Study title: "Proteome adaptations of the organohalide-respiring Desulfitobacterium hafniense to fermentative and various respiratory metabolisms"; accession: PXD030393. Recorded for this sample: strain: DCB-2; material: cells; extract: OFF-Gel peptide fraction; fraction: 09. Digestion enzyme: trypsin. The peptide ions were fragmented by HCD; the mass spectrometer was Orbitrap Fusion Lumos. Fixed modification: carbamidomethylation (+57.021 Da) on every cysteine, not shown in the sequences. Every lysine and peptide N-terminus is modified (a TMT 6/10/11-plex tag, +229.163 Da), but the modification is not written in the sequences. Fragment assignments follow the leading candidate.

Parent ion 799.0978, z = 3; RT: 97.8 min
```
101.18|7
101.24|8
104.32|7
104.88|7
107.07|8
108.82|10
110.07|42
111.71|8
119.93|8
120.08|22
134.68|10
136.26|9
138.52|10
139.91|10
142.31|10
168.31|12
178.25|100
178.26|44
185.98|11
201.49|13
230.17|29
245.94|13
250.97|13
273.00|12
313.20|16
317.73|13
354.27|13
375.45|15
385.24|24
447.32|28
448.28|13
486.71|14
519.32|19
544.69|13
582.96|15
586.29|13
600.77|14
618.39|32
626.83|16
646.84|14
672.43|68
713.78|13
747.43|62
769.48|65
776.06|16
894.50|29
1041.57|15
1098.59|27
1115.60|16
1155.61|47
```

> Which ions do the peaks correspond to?
447.32  y2 +AK
672.43  y4 +PQ
769.48  y5 +P
385.24  y5++
448.28  b2 +AF
519.32  b3 +A
618.39  b4 +V
747.43  b5 +E
894.50  b6 +F
1041.57  b7 +F
1098.59  b8 +G
1155.61  b9 +G
646.84  b10++ +H
110.07  imm(H)
120.08  imm(F)
230.17  tag ion

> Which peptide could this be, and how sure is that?
#1 AFAVEFFGGHGNYPPQAK (0.99)